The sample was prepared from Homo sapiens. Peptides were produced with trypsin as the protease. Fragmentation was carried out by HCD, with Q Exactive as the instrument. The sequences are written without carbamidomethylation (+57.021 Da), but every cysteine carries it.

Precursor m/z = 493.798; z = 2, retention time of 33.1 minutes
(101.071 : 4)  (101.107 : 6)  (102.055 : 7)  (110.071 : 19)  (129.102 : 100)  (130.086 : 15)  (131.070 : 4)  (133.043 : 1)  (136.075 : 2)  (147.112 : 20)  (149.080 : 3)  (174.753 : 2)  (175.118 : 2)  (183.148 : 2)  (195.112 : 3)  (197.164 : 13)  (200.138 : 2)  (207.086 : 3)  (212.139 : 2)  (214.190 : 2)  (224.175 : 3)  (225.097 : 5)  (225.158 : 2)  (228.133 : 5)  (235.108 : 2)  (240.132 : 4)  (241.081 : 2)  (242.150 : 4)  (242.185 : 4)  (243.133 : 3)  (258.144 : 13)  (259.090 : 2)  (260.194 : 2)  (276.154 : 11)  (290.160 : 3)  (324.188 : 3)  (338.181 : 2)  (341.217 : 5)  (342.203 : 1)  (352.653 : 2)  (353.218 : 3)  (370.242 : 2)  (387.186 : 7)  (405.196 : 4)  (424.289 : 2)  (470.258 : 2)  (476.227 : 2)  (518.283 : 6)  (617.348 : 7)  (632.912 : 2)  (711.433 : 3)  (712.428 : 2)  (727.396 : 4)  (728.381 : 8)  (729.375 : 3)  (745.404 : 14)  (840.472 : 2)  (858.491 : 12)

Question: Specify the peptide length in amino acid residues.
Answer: 8 residues in total.

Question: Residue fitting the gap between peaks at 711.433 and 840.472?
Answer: The spacing of 129.039 matches glutamate (E), whose residue mass is 129.043.

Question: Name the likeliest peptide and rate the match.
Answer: KIQVLEEK, probability 0.99

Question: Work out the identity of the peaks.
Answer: {"Q immonium": 101.071, "a1": 101.107, "E immonium": 102.055, "y1-18": 129.102, "y1-17": 130.086, "y1": 147.112, "a2": 214.190, "b2-18": 224.175, "b2-17": 225.158, "b2": 242.185, "y2-18": 258.144, "y2": 276.154, "internal-VLE-18": 324.188, "internal-IQV": 341.217, "internal-VLE": 342.203, "b3-17": 353.218, "b3": 370.242, "y3-18": 387.186, "y3": 405.196, "internal-QVLE": 470.258, "y4": 518.283, "y5": 617.348, "b6": 711.433, "y6-18": 727.396, "y6-17": 728.381, "y6": 745.404, "b7": 840.472, "y7": 858.491}

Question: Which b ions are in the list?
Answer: b2, b3, b6 and b7.

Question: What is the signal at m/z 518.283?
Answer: Ion y4 is the peak at m/z 518.283: the last 4 residues (LEEK), charge 1+.